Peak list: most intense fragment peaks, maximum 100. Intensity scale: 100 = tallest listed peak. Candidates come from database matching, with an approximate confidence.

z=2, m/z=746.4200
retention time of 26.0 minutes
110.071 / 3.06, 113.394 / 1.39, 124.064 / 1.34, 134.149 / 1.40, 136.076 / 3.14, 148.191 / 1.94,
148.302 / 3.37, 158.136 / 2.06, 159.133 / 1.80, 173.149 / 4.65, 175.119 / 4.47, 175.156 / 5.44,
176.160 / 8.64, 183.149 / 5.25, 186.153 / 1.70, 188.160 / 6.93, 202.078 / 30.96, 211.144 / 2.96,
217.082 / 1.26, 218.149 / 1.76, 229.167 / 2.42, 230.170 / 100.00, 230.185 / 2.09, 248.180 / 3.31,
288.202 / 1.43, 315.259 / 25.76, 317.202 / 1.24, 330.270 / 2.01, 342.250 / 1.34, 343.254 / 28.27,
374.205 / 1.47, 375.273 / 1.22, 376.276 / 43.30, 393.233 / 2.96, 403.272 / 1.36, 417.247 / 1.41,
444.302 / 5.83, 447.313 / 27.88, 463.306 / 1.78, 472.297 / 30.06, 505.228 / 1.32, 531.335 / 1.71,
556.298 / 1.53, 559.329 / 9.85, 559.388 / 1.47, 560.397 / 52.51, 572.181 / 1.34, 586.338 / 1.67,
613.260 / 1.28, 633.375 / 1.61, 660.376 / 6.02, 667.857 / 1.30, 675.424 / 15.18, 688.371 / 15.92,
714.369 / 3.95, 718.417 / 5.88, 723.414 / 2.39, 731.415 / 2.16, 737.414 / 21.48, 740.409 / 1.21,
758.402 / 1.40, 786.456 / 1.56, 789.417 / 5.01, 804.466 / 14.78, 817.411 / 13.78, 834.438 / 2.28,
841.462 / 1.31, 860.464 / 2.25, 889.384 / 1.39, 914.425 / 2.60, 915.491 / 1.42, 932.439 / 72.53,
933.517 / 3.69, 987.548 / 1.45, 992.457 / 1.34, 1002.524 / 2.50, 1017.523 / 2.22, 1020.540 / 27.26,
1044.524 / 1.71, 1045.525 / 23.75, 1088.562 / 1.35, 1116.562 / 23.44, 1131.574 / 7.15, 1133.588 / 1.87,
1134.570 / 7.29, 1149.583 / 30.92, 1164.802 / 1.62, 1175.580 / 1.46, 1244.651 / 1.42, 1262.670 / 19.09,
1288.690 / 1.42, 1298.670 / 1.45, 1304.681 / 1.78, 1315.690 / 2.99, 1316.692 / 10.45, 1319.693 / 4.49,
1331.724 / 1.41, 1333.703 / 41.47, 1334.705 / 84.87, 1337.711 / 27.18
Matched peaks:
230.170  whole tag
932.439  b6
560.397  y3
376.276  y1
1149.583  y8
472.297  b2
343.254  b1
447.313  y2
1020.540  y7
315.259  a1
1045.525  b7
1116.562  b8
737.414  parent-H2O 2+
688.371  b4
675.424  y4
804.466  y5
817.411  b5
559.329  b3
1131.574  y8-H2O
660.376  a4
444.302  a2
789.417  a5
933.517  y6
914.425  b6-H2O
1002.524  y7-H2O
1017.523  a7
531.335  a3
786.456  y5-H2O
915.491  y6-H2O
1088.562  a8
217.082  ES internal
Top hit: [TMT6plex]-IESEEDLAK[TMT6plex] [99%]
Formula: C59[13C]8H112N12[15N]2O23
Calculated monoisotopic mass: 1490.8234 Da
Error: +1.4 ppm
Backbone bonds with an ion: 8 of 8
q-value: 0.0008
Precursor neutral mass: 1490.825 Da

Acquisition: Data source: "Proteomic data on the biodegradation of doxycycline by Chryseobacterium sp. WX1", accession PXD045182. Material from Chryseobacterium sp. P567 was analysed. Sample conditions: strain: WX1; material: cells; time: 24 h; medium: doxycycline degradation medium. Proteolytic enzyme: trypsin. Peptides were fragmented with HCD and the spectra were recorded on Orbitrap Exploris 480.